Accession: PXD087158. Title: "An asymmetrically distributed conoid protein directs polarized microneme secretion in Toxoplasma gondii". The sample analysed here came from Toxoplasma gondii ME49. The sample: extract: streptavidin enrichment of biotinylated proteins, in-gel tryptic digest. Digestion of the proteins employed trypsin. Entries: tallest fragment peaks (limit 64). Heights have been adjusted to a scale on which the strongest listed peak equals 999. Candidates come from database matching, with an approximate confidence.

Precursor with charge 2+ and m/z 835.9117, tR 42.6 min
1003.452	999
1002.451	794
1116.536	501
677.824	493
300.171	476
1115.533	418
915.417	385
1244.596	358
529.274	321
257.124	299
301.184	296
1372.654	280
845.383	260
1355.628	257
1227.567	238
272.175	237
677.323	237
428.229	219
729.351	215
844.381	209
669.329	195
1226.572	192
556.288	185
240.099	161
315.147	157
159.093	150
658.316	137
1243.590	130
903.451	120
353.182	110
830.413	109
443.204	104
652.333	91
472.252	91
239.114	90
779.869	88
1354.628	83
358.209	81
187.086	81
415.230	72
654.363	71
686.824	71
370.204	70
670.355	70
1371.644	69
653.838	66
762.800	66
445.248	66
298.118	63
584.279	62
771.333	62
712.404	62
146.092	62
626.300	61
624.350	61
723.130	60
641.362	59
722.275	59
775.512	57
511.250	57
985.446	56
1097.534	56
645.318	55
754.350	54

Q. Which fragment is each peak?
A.
mz,ion
301.18,y3
358.21,y4
415.23,y5
472.25,y6
529.27,y7
658.32,y8
729.35,y9
844.38,y10
915.42,y11
1002.45,y12
1115.53,y13
1243.59,y14
1371.64,y15
300.17,b2
428.23,b3
556.29,b4
1226.57,y14-NH3
1354.63,y15-NH3
677.32,y15-H2O^2+
272.18,a2
257.12,QQ internal
315.15,WQ internal
443.20,WQQ internal
159.09,immonium W
1003.45,y12 iso1
1116.54,y13 iso1
1227.57,y14-NH3 iso1

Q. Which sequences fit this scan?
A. LWQQLSADAEGGGGPGK (0.99)